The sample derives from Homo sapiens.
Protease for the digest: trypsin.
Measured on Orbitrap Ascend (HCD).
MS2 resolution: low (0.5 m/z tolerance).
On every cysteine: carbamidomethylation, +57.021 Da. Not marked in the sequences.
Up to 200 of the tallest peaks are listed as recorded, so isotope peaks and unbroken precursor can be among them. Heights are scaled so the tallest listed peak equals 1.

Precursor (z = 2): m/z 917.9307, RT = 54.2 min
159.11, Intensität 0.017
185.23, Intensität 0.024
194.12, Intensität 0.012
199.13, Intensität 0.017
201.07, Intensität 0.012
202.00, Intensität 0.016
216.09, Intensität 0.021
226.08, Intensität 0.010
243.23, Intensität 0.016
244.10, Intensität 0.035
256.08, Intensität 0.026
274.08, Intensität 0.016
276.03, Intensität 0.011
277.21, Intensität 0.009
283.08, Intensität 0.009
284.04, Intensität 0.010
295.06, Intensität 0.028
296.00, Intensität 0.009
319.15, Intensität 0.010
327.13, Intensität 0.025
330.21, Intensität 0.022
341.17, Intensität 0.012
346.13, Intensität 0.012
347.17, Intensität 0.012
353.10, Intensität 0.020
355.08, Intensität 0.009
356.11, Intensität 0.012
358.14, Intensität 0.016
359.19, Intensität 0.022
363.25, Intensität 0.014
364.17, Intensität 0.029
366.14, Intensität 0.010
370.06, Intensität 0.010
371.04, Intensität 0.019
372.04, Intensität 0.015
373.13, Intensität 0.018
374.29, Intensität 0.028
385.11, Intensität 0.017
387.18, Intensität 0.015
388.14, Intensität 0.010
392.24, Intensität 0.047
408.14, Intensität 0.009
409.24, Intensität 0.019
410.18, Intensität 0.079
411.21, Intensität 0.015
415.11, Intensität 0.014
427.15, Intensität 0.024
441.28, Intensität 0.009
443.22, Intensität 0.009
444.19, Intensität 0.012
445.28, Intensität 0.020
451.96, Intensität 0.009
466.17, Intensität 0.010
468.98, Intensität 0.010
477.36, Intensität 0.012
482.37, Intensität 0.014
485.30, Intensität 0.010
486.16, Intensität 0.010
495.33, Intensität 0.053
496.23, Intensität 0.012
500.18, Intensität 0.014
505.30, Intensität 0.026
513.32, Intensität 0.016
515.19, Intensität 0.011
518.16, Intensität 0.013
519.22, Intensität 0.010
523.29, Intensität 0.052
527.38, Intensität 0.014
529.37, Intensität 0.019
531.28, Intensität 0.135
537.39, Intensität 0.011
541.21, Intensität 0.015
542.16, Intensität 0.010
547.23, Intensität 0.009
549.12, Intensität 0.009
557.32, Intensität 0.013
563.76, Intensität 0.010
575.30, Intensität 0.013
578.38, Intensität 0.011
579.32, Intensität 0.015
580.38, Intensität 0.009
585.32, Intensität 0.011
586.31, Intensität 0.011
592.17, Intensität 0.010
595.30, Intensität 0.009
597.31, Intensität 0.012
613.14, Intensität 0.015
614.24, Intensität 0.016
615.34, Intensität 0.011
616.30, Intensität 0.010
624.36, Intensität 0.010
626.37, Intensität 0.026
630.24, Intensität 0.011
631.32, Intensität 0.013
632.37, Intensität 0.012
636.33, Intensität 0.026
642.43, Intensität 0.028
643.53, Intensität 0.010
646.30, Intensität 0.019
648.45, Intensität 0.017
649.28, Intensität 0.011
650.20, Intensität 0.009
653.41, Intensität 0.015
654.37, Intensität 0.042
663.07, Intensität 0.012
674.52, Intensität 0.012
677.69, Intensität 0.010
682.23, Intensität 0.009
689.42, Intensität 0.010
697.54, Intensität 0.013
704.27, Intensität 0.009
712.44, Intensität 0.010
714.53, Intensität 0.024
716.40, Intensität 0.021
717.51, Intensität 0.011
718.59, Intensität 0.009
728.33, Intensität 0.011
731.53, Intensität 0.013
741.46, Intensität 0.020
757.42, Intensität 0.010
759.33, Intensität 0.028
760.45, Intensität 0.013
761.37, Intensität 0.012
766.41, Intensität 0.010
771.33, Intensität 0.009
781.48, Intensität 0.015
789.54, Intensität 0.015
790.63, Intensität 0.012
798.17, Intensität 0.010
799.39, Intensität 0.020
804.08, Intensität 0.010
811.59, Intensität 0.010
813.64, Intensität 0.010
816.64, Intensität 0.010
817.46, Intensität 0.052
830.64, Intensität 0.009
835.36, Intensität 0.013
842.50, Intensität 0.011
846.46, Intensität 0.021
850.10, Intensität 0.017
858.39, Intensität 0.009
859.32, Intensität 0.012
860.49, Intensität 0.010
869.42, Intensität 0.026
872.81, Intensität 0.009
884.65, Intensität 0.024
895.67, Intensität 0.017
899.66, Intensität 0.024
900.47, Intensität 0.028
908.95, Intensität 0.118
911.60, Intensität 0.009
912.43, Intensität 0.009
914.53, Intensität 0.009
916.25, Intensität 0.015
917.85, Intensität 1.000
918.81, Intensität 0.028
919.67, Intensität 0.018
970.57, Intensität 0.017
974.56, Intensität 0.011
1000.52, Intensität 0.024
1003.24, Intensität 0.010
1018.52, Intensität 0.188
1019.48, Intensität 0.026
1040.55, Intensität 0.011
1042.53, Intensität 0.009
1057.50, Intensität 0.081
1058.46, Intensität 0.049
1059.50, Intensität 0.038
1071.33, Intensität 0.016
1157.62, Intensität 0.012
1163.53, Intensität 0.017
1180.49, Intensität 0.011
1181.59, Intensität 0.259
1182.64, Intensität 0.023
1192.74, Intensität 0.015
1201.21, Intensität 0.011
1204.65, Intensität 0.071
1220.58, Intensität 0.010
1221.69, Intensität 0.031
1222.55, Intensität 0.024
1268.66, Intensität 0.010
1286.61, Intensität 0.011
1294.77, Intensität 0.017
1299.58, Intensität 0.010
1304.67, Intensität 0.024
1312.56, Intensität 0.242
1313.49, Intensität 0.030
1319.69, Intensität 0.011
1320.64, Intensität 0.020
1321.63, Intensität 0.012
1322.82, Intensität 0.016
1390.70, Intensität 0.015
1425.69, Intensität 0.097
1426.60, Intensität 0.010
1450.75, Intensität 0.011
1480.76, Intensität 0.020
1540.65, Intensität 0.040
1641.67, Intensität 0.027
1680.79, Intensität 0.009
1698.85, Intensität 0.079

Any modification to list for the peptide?
Yes, this peptide has a heavy SILAC label on K1 and a heavy SILAC label on R15.

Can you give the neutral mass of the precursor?
Computed: 1833.847 Da. Method: (m/z − 1.00728) × 2.

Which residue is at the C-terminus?
It is arginine (R).

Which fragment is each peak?
y1: 185.23
y3: 531.28
y4: 646.30
y5: 759.33
y8: 1018.52
y9: 1181.59
y10: 1312.56
y11: 1425.69
y12: 1540.65
y13: 1641.67
y14: 1698.85
b2: 194.12
b4: 410.18
b5: 523.29
b6: 654.37
b7: 817.46
b12: 1304.67
y8-H2O: 1000.52
y9-H2O: 1163.53
y14-H2O: 1680.79
b4-H2O: 392.24
b5-H2O: 505.30
b6-H2O: 636.33
b7-H2O: 799.39
b12-H2O: 1286.61
a5: 495.33
a6: 626.37
parent-H2O++: 908.95
imm(W): 159.11
b4 13C: 411.21
y5 13C: 760.45
y8 13C: 1019.48
y9 13C: 1182.64
y10 13C: 1313.49
y11 13C: 1426.60

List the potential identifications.
  K(+8.01)GTDIMYTGTLDCWR(+10.01), 0.99

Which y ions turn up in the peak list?
y1, y3, y4, y5, y8, y9, y10, y11, y12, y13 and y14.

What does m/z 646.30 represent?
The m/z 646.30 peak is y4, meaning the last 4 residues (DCWR), charge 1+.

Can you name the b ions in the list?
b2, b4, b5, b6, b7 and b12.

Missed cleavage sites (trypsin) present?
Missed cleavages: none.